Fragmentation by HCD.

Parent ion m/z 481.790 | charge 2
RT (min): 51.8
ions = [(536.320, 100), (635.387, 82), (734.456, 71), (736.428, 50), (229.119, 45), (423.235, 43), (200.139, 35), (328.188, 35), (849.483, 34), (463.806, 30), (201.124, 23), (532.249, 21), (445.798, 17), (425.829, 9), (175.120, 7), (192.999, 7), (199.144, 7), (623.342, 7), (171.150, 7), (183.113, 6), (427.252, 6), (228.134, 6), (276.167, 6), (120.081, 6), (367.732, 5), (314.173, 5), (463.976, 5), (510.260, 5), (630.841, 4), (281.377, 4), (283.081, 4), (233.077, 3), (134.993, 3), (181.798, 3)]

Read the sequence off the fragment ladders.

In neutral form, the 2+ precursor at m/z 481.790 has a mass of 961.565 Da.

y series from the C-terminal end, starting value H2O + H+ (19.018):
y1 175.120: +156.102 = R
y2 276.167: +101.047 = T
y3 423.235: +147.068 = F
y4 536.320: +113.085 = L/I
y5 635.387: +99.067 = V
y6 734.456: +99.069 = V
y7 849.483: +115.027 = D
From the last y ion up to MH+: 113.09 = L/I

The b ladder begins at 1.007 (a proton) and is read from the N-terminus:
b2 229.119: +228.112 = a gap consistent with D + L/I, or E + V, or M + P
b3 328.188: +99.069 = V
b4 427.252: +99.064 = V

LDVVLFTR matches; calculated mass 961.560 Da. The steps do not tell L from I, so the letters chosen there are not shown by the ladders.

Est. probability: 99%
What each peak is: 175.120: y1, 276.167: y2, 423.235: y3, 536.320: y4, 635.387: y5, 734.456: y6, 367.732: y6++, 849.483: y7, 229.119: b2, 328.188: b3, 427.252: b4, 201.124: a2, 171.150: internal VV-CO, 199.144: internal VV, 314.173: internal DVV, 120.081: imm(F)